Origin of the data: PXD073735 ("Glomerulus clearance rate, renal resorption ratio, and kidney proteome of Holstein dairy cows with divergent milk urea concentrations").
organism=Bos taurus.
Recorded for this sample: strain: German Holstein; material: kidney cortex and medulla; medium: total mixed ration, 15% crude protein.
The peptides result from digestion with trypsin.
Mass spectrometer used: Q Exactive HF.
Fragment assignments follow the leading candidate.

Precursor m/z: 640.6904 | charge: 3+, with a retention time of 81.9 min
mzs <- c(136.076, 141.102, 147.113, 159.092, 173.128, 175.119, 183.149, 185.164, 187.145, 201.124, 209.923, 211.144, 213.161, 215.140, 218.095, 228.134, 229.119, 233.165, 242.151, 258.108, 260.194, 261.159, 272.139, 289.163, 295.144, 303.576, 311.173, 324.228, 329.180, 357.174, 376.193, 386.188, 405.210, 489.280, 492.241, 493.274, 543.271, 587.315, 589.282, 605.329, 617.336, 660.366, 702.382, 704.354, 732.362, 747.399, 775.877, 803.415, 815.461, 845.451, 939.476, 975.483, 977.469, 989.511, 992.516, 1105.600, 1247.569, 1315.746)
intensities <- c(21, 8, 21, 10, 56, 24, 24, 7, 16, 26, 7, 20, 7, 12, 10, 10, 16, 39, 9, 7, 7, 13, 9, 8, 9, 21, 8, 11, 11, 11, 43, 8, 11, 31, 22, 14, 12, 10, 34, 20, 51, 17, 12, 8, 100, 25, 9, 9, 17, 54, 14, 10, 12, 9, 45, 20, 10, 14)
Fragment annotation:
Y immonium	136.076
a_2	173.128
y_1	175.119
int LP-CO	183.149
b_2	201.124
int LP	211.144
int VQ	228.134
int ID	229.119
int LF-CO	233.165
int QL	242.151
int LF	261.159
y_2-NH3	272.139
y_2	289.163
b_3-H2O	311.173
int LPI	324.228
b_3	329.180
int IDQ	357.174
y_3	376.193
int QYL	405.210
y_4	489.280
b_4	492.241
b_5-H2O	587.315
b_5	605.329
y_5	617.336
b_6	702.382
y_6	732.362
b_7	815.461
y_7	845.451
y_8-NH3	975.483
y_8	992.516
y_9	1105.600
y_11	1315.746
Likeliest peptide: TVQYLPILFIDQLSNR [99%]
Modifications: none
Elemental formula: C89H142N22O25
Calculated mass: 1919.0516 Da
Error: -1.2 ppm
Backbone bonds with an ion: 14 of 15
From protein: Lipid scramblase CLPTM1L (CLPTM1L, A2VE61)
Protein positions: 206-221
Species: Bos taurus
Stretches of unproven order: T1-V2